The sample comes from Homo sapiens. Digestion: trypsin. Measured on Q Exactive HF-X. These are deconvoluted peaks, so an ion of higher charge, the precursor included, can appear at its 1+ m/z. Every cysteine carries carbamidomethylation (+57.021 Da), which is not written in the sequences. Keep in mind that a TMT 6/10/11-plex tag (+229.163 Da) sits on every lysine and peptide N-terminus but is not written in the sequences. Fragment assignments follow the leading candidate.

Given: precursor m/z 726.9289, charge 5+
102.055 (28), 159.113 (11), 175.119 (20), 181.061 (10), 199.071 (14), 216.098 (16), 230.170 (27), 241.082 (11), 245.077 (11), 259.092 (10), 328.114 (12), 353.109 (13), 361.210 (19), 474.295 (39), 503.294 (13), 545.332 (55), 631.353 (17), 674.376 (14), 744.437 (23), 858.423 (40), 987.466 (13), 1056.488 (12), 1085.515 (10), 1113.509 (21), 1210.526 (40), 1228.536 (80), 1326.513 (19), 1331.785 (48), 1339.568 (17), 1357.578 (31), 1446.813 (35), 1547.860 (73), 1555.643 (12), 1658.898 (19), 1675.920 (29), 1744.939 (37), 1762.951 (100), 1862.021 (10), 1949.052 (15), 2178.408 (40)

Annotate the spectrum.
175.119 (y1+) | 503.294 (y4+) | 631.353 (y5+) | 744.437 (y6+) | 1331.785 (y9+) | 1446.813 (y10+) | 1547.860 (y11+) | 1675.920 (y12+) | 1762.951 (y13+) | 1862.021 (y14+) | 1949.052 (y15+) | 361.210 (b1+) | 474.295 (b2+) | 545.332 (b3+) | 674.376 (b4+) | 1658.898 (y12-NH3+) | 1744.939 (y13-H2O+) | 858.423 (b6-H3PO4+) | 987.466 (b7-H3PO4+) | 1326.513 (b10-H3PO4+) | 216.098 (int. SQ) | 241.082 (int. EE-H2O) | 245.077 (int. DE) | 259.092 (int. EE) | 102.055 (imm. E) | 230.170 (intact tag)

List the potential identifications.
#1 MLAES[Phospho]DES[Phospho]GDEESVSQTDKTELQNTLR | good

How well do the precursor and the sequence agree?
By calculation the m/z is 726.9292, which means an error of -0.5 ppm.

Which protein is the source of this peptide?
Oxysterol-binding protein 1 (OSBP, P22059), residues 186 to 212.

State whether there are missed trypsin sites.
The count is 1, after K19.